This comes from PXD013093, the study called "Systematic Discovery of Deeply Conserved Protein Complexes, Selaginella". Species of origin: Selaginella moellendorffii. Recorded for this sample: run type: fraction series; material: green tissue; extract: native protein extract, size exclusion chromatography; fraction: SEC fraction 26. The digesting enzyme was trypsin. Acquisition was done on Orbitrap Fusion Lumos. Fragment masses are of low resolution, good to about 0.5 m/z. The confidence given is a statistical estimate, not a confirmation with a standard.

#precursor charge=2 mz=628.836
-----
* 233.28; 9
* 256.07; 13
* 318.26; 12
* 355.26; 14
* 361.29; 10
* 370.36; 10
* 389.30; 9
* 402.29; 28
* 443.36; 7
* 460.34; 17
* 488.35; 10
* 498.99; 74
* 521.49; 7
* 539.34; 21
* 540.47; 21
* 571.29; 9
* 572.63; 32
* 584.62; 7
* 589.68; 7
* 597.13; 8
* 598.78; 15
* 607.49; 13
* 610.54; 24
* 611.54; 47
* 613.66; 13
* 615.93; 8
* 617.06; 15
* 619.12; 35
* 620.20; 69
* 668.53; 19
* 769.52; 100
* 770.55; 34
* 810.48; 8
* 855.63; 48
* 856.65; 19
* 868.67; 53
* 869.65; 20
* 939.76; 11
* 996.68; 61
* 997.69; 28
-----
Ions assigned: 402.29 is y4, 539.34 is y5, 668.53 is y6, 769.52 is y7, 868.67 is y8, 939.76 is y9, 996.68 is y10, 498.99 is y10++, 572.63 is y11++, 318.26 is b3, 389.30 is b4, 488.35 is b5, 589.68 is b6, 855.63 is b8, 521.49 is y5-H2O, 233.28 is a2, 361.29 is a4, 620.20 is prec-H2O++, 770.55 is y7 isotope, 856.65 is b8 isotope, 869.65 is y8 isotope, 997.69 is y10 isotope
Sequence: LFGAVTEHPSAK (confidence 99%)
Modified residues: none; Matched intensity: 71%; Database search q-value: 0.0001; Neutral mass: 1255.657 Da